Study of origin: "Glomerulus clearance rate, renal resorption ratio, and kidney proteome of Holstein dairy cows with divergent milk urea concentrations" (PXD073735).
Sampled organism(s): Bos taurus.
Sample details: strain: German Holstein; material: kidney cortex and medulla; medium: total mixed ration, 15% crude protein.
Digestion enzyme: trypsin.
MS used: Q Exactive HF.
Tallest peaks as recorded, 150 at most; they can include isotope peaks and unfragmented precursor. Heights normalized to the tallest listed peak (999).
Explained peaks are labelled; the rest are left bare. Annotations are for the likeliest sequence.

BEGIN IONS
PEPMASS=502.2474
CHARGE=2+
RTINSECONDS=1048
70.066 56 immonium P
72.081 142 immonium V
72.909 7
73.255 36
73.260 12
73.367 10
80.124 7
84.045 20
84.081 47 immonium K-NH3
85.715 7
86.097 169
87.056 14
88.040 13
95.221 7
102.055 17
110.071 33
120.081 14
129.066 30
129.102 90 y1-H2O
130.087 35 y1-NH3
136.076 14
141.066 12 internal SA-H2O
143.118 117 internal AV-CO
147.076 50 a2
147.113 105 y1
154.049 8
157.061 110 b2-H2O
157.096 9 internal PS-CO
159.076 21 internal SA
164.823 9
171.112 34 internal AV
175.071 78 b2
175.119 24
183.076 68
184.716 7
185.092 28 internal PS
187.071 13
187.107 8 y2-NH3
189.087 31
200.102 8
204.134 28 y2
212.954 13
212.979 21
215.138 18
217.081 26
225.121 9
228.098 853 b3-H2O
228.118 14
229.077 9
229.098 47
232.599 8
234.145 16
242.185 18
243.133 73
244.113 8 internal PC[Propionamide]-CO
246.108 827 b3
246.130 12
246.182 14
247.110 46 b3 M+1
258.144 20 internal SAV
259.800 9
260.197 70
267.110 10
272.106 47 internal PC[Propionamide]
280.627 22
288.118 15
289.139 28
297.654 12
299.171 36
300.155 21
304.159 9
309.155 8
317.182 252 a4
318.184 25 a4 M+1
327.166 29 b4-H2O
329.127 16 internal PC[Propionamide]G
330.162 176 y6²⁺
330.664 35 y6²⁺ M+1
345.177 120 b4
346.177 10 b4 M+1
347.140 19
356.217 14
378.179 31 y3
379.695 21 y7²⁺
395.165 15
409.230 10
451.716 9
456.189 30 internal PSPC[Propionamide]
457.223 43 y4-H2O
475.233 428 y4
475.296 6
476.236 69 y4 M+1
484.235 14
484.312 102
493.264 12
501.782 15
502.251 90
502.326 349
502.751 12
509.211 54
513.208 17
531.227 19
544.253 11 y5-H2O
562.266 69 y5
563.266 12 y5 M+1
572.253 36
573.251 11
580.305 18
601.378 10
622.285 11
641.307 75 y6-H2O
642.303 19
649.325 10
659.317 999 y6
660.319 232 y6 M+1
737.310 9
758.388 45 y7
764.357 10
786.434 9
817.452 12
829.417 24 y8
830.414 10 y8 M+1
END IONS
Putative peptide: SSAVPSPC[Propionamide]GK
ID confidence: confident
Alternative assignments: n/a
Formula: C41H70N12O15S | Matched intensity: 73% | Backbone bonds with an ion: 8 of 9 | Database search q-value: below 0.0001 | From protein: Very long-chain specific acyl-CoA dehydrogenase, mitochondrial (ACADVL, P48818) | Organism: Bos taurus | Measured neutral mass: 1002.480 Da | Order taken from the database: none